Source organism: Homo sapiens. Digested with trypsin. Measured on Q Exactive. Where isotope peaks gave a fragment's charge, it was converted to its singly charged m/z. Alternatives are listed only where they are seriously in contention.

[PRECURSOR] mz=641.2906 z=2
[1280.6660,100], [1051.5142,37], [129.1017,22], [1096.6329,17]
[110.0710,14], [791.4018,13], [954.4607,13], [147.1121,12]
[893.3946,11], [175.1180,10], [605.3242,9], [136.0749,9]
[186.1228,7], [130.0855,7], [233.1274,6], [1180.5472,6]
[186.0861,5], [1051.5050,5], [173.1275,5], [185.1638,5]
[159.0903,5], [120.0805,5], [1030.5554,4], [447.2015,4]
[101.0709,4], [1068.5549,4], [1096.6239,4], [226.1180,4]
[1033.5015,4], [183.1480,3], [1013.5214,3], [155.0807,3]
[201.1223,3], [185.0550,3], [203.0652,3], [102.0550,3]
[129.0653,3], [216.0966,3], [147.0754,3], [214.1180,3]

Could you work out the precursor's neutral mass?
1280.567 Da, found by subtracting 1.00728 from the m/z and multiplying the difference by 2.

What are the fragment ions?
147.1121  y1
605.3242  y5
791.4018  y6
954.4607  y7
1051.5142  y8
129.1017  y1-18
130.0855  y1-17
1033.5015  y8-18
203.0652  a2
447.2015  internal PYW
102.0550  imm E
136.0749  imm Y
159.0903  imm W

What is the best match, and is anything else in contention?
DDPYWSENKK
Certainty: 99%

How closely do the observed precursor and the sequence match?
Using the theoretical m/z of 641.2909, one obtains an error of -0.5 ppm.

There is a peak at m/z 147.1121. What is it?
m/z 147.1121: y1, the last residue (K), charge 1+.

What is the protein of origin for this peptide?
SAFB-like transcription modulator (SLTM, Q9NWH9), residues 737 to 746.

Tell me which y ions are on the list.
y1, y5, y6, y7 and y8.